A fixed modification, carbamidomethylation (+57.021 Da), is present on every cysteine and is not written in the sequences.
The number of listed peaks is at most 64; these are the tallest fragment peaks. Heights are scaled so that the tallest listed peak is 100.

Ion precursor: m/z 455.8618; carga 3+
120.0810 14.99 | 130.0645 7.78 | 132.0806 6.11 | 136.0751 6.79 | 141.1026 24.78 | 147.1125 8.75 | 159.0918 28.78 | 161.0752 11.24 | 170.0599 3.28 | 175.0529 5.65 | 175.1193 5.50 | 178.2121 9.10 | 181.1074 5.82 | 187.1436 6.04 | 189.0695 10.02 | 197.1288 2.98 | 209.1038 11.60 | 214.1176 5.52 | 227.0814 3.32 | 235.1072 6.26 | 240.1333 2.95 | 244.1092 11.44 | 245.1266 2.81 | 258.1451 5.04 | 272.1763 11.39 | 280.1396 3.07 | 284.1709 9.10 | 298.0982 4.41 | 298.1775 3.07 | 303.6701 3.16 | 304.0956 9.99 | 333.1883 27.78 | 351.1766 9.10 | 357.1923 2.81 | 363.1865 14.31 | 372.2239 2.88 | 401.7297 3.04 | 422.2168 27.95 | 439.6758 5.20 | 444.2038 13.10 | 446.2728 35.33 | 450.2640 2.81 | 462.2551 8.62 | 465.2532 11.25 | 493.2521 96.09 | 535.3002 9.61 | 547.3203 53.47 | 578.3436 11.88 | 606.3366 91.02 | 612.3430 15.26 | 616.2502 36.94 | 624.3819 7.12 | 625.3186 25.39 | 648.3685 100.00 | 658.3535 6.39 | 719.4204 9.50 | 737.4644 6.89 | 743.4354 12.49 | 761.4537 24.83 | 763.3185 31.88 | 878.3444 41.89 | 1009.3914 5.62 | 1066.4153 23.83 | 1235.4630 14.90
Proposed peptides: {"IWGMDFGDCHK": "very high, 99%"}
Mods: only the fixed ones | Theoretical neutral mass: 1364.5642 Da | Mass error: -0.4 ppm | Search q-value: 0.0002 | Measured neutral mass: 1364.564 Da | Stretches of unproven order: I1-W2, G7-D8
Labelled peaks:
120.0810 14.99 = Imm-F | 130.0645 7.78 = ? | 132.0806 6.11 = ? | 136.0751 6.79 = ? | 141.1026 24.78 = ? | 147.1125 8.75 = y1 | 159.0918 28.78 = Imm-W | 161.0752 11.24 = ? | 170.0599 3.28 = ? | 175.0529 5.65 = ? | 175.1193 5.50 = ? | 178.2121 9.10 = ? | 181.1074 5.82 = ? | 187.1436 6.04 = ? | 189.0695 10.02 = ? | 197.1288 2.98 = ? | 209.1038 11.60 = ? | 214.1176 5.52 = ? | 227.0814 3.32 = ? | 235.1072 6.26 = ? | 240.1333 2.95 = ? | 244.1092 11.44 = ? | 245.1266 2.81 = ? | 258.1451 5.04 = ? | 272.1763 11.39 = a2 | 280.1396 3.07 = ? | 284.1709 9.10 = y2 | 298.0982 4.41 = ? | 298.1775 3.07 = ? | 303.6701 3.16 = ? | 304.0956 9.99 = int(GMD) | 333.1883 27.78 = ? | 351.1766 9.10 = ? | 357.1923 2.81 = b3 | 363.1865 14.31 = ? | 372.2239 2.88 = ? | 401.7297 3.04 = ? | 422.2168 27.95 = ? | 439.6758 5.20 = y7++ | 444.2038 13.10 = y3 | 446.2728 35.33 = ? | 450.2640 2.81 = ? | 462.2551 8.62 = ? | 465.2532 11.25 = ? | 493.2521 96.09 = ? | 535.3002 9.61 = ? | 547.3203 53.47 = ? | 578.3436 11.88 = ? | 606.3366 91.02 = ? | 612.3430 15.26 = ? | 616.2502 36.94 = y5 | 624.3819 7.12 = ? | 625.3186 25.39 = ? | 648.3685 100.00 = ? | 658.3535 6.39 = ? | 719.4204 9.50 = ? | 737.4644 6.89 = ? | 743.4354 12.49 = ? | 761.4537 24.83 = ? | 763.3185 31.88 = y6 | 878.3444 41.89 = y7 | 1009.3914 5.62 = y8 | 1066.4153 23.83 = y9 | 1235.4630 14.90 = y10-NH3

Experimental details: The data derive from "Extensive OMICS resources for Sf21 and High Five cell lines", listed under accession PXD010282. Species in the dataset: Spodoptera frugiperda and Trichoplusia ni. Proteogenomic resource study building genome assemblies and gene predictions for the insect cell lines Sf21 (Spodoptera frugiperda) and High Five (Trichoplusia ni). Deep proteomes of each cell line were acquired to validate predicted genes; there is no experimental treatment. Conditions of this sample: strain: High Five; material: cells; extract: tryptic peptides, high pH reversed-phase prefractionated; method: MaxQuant Andromeda peak list, HCD FTMS. Digestion was done with trypsin. Where isotope peaks gave a fragment's charge, it was converted to its singly charged m/z.